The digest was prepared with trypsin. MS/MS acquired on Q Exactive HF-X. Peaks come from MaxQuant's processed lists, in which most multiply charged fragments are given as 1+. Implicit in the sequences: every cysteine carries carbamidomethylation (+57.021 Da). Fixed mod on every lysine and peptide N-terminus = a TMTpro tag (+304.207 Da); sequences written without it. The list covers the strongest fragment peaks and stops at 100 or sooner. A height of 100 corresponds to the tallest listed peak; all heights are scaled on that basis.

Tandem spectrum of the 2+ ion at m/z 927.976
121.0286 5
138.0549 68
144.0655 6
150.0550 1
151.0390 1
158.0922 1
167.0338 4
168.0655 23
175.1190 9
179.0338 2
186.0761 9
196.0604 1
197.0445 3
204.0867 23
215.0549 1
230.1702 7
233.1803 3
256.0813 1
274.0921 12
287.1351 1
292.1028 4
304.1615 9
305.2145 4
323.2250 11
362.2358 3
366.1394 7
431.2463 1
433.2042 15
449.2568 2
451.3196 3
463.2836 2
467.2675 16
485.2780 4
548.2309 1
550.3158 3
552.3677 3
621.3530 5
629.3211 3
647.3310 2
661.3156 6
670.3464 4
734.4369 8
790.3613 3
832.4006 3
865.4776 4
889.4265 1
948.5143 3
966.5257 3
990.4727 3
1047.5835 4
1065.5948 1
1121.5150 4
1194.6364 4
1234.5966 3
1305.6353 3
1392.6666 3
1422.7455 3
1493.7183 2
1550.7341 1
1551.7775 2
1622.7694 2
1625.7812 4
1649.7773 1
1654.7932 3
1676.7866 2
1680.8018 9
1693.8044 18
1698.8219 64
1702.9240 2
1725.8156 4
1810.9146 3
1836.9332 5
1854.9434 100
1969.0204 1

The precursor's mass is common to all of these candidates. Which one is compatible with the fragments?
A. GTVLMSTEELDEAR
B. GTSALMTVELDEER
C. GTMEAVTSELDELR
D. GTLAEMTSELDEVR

Option: B; peptide: GTSALMTVELDEER. In terms of matched b and y ions, the counts are 6 for A, 24 for B, 6 for C and 6 for D.

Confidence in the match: 0.99
Peak annotations:
ion	m/z
y1 +R	175.1190
y2 +E	304.1615
y3 +E	433.2042
y4 +D	548.2309
y5 +L	661.3156
y6 +E	790.3613
y7 +V	889.4265
y8 +T	990.4727
y9 +M	1121.5150
y10 +L	1234.5966
y11 +A	1305.6353
y12 +S	1392.6666
y13 +T	1493.7183
b1 +G	362.2358
b2 +T	463.2836
b3 +S	550.3158
b4 +A	621.3530
b5 +L	734.4369
b6 +M	865.4776
b7 +T	966.5257
b8 +V	1065.5948
b9 +E	1194.6364
b11 +LD	1422.7455
b12 +E	1551.7775
y1-NH3	158.0922
y2-NH3	287.1351
b7-H2O	948.5143
b8-H2O	1047.5835
precursor	1854.9434
tag ion	305.2145